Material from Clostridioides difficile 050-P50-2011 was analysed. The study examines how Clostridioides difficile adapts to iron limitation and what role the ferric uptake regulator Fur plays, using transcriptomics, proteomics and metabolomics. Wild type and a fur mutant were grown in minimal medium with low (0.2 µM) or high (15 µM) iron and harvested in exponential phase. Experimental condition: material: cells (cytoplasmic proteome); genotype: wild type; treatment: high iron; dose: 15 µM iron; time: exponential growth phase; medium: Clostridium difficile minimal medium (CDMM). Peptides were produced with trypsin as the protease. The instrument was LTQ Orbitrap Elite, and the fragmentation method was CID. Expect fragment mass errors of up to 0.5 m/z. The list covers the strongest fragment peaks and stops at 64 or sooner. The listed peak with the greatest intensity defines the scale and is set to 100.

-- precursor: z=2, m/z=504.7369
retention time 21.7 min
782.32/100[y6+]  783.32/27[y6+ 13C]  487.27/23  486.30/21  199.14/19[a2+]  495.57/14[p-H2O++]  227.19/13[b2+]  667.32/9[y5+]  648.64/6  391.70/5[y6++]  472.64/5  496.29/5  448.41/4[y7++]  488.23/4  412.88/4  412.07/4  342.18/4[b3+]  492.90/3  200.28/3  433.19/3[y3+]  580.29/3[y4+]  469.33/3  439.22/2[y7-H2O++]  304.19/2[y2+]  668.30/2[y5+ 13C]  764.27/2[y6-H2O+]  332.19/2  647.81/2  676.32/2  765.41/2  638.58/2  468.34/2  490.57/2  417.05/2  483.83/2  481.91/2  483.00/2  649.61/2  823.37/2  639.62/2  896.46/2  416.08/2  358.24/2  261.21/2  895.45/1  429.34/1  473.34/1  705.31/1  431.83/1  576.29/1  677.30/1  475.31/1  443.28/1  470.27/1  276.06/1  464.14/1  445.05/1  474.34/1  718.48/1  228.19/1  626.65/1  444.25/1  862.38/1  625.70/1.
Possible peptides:
  LIDSM[Oxidation]EER	99%
Mods: oxidation on M5
Elemental formula: C40H69N11O17S
Cleavages seen: 6 of 7
Observed mass: 1007.459 Da
Residues whose order the peaks leave open: E7-R8